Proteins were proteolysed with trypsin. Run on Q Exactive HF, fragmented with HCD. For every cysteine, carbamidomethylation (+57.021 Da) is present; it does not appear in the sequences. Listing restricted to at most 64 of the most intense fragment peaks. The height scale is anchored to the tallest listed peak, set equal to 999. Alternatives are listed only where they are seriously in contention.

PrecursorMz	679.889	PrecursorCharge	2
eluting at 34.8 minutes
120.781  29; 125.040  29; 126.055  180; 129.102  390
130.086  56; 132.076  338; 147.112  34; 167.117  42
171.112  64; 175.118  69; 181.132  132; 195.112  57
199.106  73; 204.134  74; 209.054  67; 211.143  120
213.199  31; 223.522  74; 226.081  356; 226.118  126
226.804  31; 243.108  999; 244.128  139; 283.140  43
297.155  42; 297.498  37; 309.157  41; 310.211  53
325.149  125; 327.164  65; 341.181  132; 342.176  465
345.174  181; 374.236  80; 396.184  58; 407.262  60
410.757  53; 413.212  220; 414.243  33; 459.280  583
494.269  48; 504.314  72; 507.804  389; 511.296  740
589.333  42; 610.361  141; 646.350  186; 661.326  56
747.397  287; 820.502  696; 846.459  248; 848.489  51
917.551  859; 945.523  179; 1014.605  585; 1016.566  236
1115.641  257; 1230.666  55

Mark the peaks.
167.12 -> PP-28 internal, 171.11 -> TP-28 internal, 175.12 -> y1, 195.11 -> PP internal, 199.11 -> TP internal, 211.14 -> PL internal, 226.12 -> b2-18, 244.13 -> b2, 310.21 -> PLV internal, 327.16 -> b3-18, 345.17 -> b3, 407.26 -> PPLV internal, 410.76 -> y8(2+), 414.24 -> y4, 459.28 -> y9(2+), 494.27 -> y5-17, 504.31 -> PPPLV internal, 507.80 -> y10(2+), 511.30 -> y5, 610.36 -> y6, 820.50 -> y8, 848.49 -> b8, 917.55 -> y9, 945.52 -> b9, 1014.61 -> y10, 1115.64 -> y11, 1230.67 -> y12

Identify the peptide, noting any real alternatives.
KDTPPPLVPPAAR
Confidence: secure
Other contenders: none

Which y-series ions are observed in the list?
y1, y4, y5, y6, y8, y9, y10, y11 and y12.

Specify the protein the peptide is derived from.
Methylosome protein WDR77 (Wdr77, Q99J09), residues 3 to 15.